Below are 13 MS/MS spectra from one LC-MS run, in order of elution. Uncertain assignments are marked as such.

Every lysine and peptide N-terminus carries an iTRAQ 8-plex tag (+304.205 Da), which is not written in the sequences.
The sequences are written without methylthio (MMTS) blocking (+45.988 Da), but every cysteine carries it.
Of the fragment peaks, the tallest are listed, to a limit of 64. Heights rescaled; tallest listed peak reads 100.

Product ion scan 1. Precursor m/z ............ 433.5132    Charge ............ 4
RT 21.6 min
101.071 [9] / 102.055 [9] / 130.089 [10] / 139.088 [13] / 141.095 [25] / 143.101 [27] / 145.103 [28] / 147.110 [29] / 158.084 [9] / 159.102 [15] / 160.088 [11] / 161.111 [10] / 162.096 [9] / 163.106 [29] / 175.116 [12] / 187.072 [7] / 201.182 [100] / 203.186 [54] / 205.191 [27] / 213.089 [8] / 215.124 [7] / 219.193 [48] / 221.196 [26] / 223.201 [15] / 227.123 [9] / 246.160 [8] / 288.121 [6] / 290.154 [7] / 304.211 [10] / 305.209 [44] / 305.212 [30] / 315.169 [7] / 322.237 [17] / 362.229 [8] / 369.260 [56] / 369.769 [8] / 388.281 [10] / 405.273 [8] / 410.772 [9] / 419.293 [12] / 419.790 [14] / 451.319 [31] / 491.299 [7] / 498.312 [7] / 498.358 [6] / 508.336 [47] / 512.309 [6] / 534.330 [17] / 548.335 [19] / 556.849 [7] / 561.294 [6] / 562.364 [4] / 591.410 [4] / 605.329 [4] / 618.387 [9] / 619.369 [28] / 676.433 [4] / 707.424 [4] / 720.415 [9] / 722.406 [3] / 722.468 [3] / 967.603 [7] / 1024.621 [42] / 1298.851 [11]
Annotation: 451.32 = y1, 508.34 = y2, 707.42 = y4, 369.26 = b1²⁺, 419.79 = b2²⁺, 967.60 = b3, 1024.62 = b4, 548.34 = b5²⁺, 246.16 = y2-NH3²⁺, 618.39 = y3-H2O, 619.37 = y3-NH3, 410.77 = b2-H2O²⁺, 288.12 = TEG internal, 101.07 = imm. Q, 102.06 = imm. E, 305.21 = tag ion
Peptide call: KTEGAQGK
Certainty: fairly high
Chemical formula: C54[13C]21H131N20[15N]3O22
Calculated mass: 1730.0455 Da
Taxon: Homo sapiens
Neutral mass: 1730.024 Da
Residues the ladder does not order: none

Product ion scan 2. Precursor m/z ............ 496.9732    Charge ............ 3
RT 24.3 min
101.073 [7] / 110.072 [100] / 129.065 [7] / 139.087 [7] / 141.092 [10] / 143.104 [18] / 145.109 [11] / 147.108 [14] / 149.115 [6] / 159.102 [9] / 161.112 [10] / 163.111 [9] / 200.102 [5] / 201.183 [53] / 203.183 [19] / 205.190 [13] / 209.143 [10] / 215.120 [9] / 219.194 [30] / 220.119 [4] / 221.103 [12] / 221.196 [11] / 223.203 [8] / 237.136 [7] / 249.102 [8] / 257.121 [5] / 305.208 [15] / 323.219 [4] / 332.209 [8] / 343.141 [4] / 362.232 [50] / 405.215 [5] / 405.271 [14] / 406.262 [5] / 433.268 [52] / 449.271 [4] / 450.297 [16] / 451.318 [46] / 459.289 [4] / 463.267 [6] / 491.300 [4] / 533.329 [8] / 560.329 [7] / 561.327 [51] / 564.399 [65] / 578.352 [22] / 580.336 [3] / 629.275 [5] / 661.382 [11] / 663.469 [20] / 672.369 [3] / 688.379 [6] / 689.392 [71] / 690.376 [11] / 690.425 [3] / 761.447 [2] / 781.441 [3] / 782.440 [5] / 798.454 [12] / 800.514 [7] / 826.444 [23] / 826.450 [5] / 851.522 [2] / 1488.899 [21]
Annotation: 451.32 = y1, 564.40 = y2, 663.47 = y3, 800.51 = y4, 362.23 = b1, 433.27 = b2, 561.33 = b3, 689.39 = b4, 826.45 = b5, 463.27 = b6²⁺, 672.37 = b4-NH3, 405.22 = b5-NH3²⁺, 405.27 = a2, 533.33 = a3, 798.45 = a5, 491.30 = precursor-NH3³⁺, 1488.90 = precursor, 200.10 = AQ internal, 237.14 = HV internal, 110.07 = imm. H
Peptide call: GAQQHVLK
Certainty: high
Chemical formula: C52[13C]14H113N19[15N]2O17
Calculated mass: 1487.9034 Da
Taxon: Homo sapiens
Neutral mass: 1487.898 Da
Residues the ladder does not order: none

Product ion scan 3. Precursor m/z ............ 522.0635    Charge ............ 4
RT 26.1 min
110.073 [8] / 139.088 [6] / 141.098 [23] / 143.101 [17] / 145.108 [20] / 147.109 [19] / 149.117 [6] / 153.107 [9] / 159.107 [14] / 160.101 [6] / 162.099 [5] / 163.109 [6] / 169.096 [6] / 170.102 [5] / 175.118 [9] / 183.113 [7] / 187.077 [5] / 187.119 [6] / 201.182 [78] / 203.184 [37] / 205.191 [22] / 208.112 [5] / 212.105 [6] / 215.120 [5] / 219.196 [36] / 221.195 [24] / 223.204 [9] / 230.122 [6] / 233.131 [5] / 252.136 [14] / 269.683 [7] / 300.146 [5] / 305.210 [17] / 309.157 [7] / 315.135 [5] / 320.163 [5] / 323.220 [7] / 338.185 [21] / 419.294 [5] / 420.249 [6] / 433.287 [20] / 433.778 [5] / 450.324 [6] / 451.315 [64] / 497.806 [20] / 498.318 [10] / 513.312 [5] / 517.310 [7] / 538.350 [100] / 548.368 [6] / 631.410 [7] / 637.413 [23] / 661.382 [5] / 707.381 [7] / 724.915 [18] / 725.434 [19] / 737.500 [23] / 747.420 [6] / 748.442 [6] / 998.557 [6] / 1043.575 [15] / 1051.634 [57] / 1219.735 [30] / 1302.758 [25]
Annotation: 451.32 = y1, 538.35 = y2, 269.68 = y2²⁺, 637.41 = y3, 737.50 = b1, 433.29 = b2²⁺, 497.81 = b3²⁺, 1051.63 = b4, 1219.74 = b6, 724.92 = b8²⁺, 748.44 = y4-NH3, 517.31 = b4-H2O²⁺, 1302.76 = b7-H2O, 169.10 = PA internal, 305.21 = tag ion
Peptide call: KQEGPATQVSK
Certainty: high
Chemical formula: C70[13C]21H157N24[15N]3O27
Calculated mass: 2084.2358 Da
Taxon: Homo sapiens
Neutral mass: 2084.225 Da
Residues the ladder does not order: P5-A6, T7-Q8

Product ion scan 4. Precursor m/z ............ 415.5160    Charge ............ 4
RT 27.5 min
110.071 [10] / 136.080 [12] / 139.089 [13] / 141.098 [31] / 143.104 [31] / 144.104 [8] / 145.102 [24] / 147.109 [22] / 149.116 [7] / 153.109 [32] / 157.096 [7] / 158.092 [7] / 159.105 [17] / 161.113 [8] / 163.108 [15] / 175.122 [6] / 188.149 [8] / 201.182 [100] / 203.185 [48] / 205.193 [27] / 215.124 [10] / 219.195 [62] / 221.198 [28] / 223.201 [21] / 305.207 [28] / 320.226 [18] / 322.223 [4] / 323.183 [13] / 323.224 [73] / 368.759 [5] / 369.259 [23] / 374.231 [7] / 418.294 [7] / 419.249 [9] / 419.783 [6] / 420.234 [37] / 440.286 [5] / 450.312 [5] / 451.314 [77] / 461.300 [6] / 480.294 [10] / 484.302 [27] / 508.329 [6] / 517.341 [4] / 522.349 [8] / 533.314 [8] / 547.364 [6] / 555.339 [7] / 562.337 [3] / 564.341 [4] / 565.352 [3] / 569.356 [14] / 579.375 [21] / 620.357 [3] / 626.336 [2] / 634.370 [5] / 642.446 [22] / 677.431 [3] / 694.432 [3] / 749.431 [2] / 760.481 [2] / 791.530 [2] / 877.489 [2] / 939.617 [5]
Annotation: 451.31 = y1, 522.35 = y2, 579.38 = y3, 369.26 = b1²⁺, 419.78 = b2²⁺, 484.30 = b3²⁺, 569.36 = b5²⁺, 939.62 = a3
Peptide call: KTELGAK
Certainty: fairly high
Chemical formula: C53[13C]21H131N18[15N]3O20
Calculated mass: 1658.0495 Da
Taxon: Homo sapiens
Neutral mass: 1658.035 Da
Residues the ladder does not order: none

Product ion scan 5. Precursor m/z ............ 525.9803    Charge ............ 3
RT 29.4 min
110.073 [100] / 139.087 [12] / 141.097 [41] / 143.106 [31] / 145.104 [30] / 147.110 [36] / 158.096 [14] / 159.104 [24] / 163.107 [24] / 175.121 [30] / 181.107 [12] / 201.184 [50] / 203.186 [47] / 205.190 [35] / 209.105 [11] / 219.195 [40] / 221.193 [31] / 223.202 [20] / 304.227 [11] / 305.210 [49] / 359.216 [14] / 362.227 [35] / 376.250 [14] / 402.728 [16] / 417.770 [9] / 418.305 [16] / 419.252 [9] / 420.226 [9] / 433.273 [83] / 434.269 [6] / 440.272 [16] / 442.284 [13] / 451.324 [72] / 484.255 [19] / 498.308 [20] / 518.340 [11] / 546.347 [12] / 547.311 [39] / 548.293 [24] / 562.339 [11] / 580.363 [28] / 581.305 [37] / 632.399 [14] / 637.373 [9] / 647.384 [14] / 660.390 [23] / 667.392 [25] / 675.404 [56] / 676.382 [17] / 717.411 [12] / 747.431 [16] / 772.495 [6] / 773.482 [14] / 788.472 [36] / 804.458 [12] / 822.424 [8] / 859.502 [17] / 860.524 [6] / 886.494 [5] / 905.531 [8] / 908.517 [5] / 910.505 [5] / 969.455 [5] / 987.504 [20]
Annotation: 451.32 = y1, 580.36 = y2, 717.41 = y3, 359.22 = y3²⁺, 433.27 = b1, 546.35 = b2, 675.40 = b3, 788.47 = b4, 859.50 = b5, 562.34 = y2-H2O, 110.07 = imm. H
Peptide call: QLEIAHEK
Certainty: high
Chemical formula: C56[13C]14H118N18[15N]2O20
Calculated mass: 1574.9242 Da
Taxon: Homo sapiens
Neutral mass: 1574.919 Da
Residues the ladder does not order: none

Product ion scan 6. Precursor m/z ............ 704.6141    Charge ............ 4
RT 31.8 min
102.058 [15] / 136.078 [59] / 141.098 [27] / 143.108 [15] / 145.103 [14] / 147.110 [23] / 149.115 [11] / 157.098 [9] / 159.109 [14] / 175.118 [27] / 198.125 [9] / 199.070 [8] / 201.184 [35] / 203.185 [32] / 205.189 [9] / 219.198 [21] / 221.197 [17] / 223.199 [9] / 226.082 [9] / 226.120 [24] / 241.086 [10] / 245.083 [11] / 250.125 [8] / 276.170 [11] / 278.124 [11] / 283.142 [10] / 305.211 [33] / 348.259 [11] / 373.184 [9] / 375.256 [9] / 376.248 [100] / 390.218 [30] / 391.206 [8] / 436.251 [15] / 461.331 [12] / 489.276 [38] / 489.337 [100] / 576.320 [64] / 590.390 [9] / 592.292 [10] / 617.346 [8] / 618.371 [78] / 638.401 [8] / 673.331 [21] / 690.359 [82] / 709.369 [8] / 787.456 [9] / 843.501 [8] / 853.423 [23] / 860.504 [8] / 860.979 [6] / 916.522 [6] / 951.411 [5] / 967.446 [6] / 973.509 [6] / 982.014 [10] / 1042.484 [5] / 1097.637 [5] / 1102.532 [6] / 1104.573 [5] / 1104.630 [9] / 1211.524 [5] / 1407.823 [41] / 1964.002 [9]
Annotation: 175.12 = y1, 276.17 = y2, 489.28 = y4, 576.32 = y5, 690.36 = y6, 853.42 = y7, 967.45 = y8, 1211.52 = y10, 376.25 = b1, 489.34 = b2, 618.37 = b3, 843.50 = b5, 638.40 = b6²⁺, 982.01 = b12²⁺, 373.18 = y3-NH3, 673.33 = y6-NH3, 1042.48 = y15-NH3²⁺, 973.51 = b12-NH3²⁺, 348.26 = a1, 461.33 = a2, 590.39 = a3, 198.13 = PQ-CO internal, 226.12 = PQ internal, 136.08 = imm. Y, 305.21 = tag ion
Peptide call: AIEPQKEEADENYNSVNTR
Certainty: high
Chemical formula: C105[13C]14H191N33[15N]2O43
Calculated mass: 2814.4245 Da
Taxon: Homo sapiens
Neutral mass: 2814.427 Da
Residues the ladder does not order: P4-Q5, E7-A9, D10-E11, V16-N17

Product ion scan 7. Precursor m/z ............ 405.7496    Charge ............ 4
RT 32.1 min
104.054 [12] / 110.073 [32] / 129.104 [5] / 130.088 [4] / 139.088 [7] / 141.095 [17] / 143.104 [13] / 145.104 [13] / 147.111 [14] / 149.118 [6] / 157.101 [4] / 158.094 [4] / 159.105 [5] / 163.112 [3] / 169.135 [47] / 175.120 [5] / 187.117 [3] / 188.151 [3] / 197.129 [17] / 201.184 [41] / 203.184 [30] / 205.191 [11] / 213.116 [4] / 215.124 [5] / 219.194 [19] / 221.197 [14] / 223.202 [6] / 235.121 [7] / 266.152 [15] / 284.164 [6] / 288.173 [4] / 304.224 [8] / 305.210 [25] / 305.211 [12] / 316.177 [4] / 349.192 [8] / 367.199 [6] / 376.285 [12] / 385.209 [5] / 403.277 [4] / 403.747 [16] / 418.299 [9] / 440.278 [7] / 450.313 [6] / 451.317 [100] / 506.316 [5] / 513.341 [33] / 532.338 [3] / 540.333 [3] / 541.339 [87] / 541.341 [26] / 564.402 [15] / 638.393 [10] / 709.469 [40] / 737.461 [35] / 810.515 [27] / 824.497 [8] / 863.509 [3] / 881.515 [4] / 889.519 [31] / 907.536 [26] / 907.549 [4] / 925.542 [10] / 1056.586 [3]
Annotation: 451.32 = y1, 564.40 = y2, 540.33 = y7²⁺, 541.34 = b2, 638.39 = b3, 737.46 = b4, 824.50 = b5, 925.54 = b6, 1056.59 = b7, 403.75 = b5-H2O²⁺, 907.54 = b6-H2O, 376.29 = a1, 513.34 = a2, 709.47 = a4, 169.14 = PV-CO internal, 197.13 = PV internal, 235.12 = HP internal, 385.21 = PVST internal, 104.05 = imm. M, 110.07 = imm. H, 305.21 = tag ion
Peptide call: VHPVSTMIK
Certainty: high
Chemical formula: C59[13C]14H126N18[15N]2O18S
Calculated mass: 1618.9690 Da
Taxon: Homo sapiens
Neutral mass: 1618.969 Da
Residues the ladder does not order: V1-H2

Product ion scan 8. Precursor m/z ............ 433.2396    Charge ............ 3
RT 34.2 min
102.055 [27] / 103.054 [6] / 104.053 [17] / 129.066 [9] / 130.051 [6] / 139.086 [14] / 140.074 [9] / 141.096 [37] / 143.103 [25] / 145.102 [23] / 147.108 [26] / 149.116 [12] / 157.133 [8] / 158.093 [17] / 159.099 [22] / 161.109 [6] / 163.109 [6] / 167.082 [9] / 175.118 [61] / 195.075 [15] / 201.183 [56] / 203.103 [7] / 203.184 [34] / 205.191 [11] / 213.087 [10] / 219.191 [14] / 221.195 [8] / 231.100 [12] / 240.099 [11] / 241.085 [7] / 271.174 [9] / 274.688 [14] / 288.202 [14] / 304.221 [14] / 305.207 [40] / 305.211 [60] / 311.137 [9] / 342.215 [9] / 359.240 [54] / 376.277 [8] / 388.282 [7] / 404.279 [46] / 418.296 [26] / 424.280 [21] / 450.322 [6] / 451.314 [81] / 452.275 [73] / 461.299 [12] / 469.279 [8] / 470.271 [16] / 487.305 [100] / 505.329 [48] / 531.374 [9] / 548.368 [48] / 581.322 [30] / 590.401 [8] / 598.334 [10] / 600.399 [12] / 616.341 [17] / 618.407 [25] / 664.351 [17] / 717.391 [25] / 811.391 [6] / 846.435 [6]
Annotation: 175.12 = y1, 288.20 = y2, 359.24 = y3, 487.31 = y4, 616.34 = y5, 717.39 = y6, 846.44 = y7, 452.28 = b1, 581.32 = b2, 158.09 = y1-NH3, 271.17 = y2-NH3, 342.22 = y3-NH3, 470.27 = y4-NH3, 598.33 = y5-H2O, 664.35 = b3-H2O, 424.28 = a1, 102.06 = imm. E, 305.21 = tag ion
Peptide call: FETEQALR
Certainty: high
Chemical formula: C50[13C]7H92N15[15N]O18
Calculated mass: 1296.6981 Da
Neutral mass: 1296.697 Da
Residues the ladder does not order: none

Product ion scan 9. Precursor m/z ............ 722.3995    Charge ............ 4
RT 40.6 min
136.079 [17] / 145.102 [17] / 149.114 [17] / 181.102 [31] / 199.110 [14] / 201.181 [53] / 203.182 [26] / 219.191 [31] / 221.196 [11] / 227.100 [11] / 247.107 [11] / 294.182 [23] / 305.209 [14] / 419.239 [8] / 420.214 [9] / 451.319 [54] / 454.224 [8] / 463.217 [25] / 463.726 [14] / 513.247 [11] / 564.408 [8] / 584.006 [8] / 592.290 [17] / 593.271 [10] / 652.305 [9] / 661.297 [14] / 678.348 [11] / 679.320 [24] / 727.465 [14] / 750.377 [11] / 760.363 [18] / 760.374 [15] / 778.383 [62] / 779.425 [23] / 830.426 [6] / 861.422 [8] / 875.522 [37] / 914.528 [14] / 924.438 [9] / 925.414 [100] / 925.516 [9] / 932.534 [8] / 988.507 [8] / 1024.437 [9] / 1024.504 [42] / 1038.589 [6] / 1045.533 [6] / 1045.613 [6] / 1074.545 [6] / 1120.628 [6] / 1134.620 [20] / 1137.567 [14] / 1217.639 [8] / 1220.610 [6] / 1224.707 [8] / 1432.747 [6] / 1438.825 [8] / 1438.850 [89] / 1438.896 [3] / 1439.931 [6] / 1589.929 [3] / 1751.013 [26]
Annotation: 451.32 = y1, 1438.83 = y7, 875.52 = y10²⁺, 584.01 = y10³⁺, 592.29 = b3, 679.32 = b4, 778.38 = b5, 925.41 = b6, 1024.50 = b7, 1137.57 = b8, 661.30 = b4-H2O, 760.37 = b5-H2O, 861.42 = b6-CH4SO, 305.21 = tag ion
Peptide call: DGDSVM[Oxidation]VLPTIPEEEAKK
Certainty: fairly high
Chemical formula: C105[13C]21H212N29[15N]3O41S
Calculated mass: 2885.5824 Da
Taxon: Homo sapiens
Neutral mass: 2885.569 Da
Residues the ladder does not order: D1-D3, P9-I11, P12-K17

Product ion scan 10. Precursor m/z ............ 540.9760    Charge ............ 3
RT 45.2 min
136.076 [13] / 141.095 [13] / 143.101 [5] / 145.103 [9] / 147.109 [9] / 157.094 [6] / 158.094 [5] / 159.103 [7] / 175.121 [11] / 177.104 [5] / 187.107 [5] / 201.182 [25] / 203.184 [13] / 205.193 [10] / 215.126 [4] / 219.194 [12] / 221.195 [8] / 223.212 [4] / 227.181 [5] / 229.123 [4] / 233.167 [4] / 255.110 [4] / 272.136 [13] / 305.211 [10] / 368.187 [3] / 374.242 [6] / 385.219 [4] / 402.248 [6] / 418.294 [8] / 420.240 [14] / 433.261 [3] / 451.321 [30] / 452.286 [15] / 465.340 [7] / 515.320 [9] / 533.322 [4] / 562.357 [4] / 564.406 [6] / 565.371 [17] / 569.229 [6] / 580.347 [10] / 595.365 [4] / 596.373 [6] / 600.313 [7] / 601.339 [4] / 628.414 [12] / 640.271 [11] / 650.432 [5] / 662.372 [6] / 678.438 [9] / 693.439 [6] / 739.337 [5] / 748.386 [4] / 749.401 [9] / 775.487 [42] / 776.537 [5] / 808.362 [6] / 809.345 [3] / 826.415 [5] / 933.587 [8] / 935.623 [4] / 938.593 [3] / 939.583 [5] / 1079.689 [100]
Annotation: nothing assigned
Peptide call: unassigned
Neutral mass: 1619.906 Da

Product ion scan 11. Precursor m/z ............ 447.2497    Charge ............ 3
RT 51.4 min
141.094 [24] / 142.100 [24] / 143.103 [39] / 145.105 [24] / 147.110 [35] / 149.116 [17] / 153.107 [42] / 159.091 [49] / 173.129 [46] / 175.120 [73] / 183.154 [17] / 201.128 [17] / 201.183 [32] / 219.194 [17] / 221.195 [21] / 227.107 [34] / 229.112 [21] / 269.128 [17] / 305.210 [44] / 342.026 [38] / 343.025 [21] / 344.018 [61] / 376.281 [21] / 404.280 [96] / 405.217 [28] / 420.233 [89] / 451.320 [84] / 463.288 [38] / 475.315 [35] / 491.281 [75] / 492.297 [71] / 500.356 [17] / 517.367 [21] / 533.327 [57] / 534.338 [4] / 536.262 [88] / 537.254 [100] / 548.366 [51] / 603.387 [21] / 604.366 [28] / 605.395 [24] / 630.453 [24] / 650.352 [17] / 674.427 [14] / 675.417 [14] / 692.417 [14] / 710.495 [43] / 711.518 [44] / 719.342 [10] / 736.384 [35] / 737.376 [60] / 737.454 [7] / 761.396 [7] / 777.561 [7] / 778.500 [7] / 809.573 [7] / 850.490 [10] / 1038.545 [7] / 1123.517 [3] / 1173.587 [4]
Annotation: nothing assigned
Peptide call: no peptide assigned
Neutral mass: 1338.727 Da

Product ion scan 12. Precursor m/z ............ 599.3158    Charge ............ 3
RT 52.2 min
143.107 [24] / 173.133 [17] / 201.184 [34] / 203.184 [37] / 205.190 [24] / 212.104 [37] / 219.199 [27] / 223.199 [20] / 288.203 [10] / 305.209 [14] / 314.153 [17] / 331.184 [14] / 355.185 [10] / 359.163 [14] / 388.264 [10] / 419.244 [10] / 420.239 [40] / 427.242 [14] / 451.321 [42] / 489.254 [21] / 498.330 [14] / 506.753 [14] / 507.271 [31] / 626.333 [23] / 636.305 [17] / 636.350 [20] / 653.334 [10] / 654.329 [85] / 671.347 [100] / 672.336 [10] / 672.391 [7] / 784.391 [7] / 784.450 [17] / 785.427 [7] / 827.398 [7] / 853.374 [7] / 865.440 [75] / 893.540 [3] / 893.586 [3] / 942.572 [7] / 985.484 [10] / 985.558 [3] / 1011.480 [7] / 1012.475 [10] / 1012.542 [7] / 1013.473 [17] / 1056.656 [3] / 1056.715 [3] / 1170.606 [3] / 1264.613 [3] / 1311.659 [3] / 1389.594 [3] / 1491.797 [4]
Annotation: 451.32 = y1, 671.35 = y3, 784.45 = y4, 420.24 = b1, 507.27 = b2, 654.33 = b3, 865.44 = b5, 489.25 = b2-H2O, 626.33 = a3, 212.10 = PN internal
Peptide call: DSFPNFLACK
Certainty: high
Chemical formula: C67[13C]14H126N18[15N]2O21S2
Calculated mass: 1794.9258 Da
Taxon: Homo sapiens
Neutral mass: 1794.926 Da
Residues the ladder does not order: P4-N5, A8-C9

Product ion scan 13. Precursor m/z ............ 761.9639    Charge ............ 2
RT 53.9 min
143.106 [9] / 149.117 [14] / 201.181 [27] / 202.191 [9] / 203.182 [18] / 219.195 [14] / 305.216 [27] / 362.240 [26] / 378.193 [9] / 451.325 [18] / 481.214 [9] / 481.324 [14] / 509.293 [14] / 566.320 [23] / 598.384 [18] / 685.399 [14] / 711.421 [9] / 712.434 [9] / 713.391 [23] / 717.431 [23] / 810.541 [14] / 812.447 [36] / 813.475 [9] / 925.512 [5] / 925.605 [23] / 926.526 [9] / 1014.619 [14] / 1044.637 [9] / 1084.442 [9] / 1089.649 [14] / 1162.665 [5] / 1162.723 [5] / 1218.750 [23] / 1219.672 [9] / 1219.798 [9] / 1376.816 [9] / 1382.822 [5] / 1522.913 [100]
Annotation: 451.33 = y1, 598.38 = y2, 810.54 = y4, 1014.62 = y6, 362.24 = b1, 509.29 = b2, 566.32 = b3, 713.39 = b4, 812.45 = b5, 685.40 = a4, 1522.91 = precursor
Peptide call: GFGFVLFK
Certainty: high
Chemical formula: C62[13C]14H115N15[15N]2O15
Calculated mass: 1521.9169 Da
Neutral mass: 1521.913 Da
Residues the ladder does not order: none

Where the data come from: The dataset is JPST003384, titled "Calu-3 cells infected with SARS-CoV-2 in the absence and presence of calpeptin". Species: Homo sapiens. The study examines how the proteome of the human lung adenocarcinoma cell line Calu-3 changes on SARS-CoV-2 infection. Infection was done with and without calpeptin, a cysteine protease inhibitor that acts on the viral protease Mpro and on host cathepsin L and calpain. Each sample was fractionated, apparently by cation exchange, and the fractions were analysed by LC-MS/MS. Conditions of this sample: strain: Calu-3; material: cells. Enzymatic digestion was performed using trypsin. The instrument was TripleTOF 5600.